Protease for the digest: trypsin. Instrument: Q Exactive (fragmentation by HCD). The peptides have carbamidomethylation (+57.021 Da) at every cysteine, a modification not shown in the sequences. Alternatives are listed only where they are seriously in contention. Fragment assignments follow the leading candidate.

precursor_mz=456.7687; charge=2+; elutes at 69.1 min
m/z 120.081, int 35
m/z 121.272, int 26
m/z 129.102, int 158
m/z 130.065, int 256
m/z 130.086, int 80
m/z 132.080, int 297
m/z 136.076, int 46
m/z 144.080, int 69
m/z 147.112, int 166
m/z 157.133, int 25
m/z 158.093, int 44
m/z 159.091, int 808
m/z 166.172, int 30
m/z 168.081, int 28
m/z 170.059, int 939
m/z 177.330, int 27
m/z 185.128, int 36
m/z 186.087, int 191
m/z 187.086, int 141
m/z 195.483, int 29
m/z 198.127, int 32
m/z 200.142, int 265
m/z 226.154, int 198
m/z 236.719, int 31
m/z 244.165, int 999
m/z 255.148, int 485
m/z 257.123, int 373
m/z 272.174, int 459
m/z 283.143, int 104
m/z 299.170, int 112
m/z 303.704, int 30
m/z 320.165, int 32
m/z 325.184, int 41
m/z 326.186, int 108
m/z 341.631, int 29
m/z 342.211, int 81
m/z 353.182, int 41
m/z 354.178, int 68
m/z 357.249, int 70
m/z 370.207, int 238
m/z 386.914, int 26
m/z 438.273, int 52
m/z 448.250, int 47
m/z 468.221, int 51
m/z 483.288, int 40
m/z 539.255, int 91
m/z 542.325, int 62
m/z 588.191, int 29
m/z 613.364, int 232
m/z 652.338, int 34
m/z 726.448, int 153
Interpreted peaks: y1 +K = 147.11 | y2 +P = 244.17 | y3 +L = 357.25 | y5 +NA = 542.33 | y6 +A = 613.36 | y7 +L = 726.45 | y1-H2O = 129.10 | y1-NH3 = 130.09 | y2-H2O = 226.15 | b4-NH3 = 468.22 | b5-NH3 = 539.26 | b6-NH3 = 652.34 | a2 = 272.17 | precursor-NH3++ = 448.25 | internal LA-CO = 157.13 | internal AN-CO = 158.09 | internal LA = 185.13 | internal AN = 186.09 | internal ANA = 257.12 | internal LAN = 299.17 | internal LANA = 370.21 | immonium W = 159.09
Peptide matches: {"WLANALPK": "very high"}
Monoisotopic mass: 911.5229 Da; Mass error: -0.0 ppm; Intensity explained: 58%; Bond coverage: 6 of 7; Precursor neutral mass: 911.523 Da; Peptide ends: one end was not made by the enzyme; Order not fixed by the main ion series: N4-A5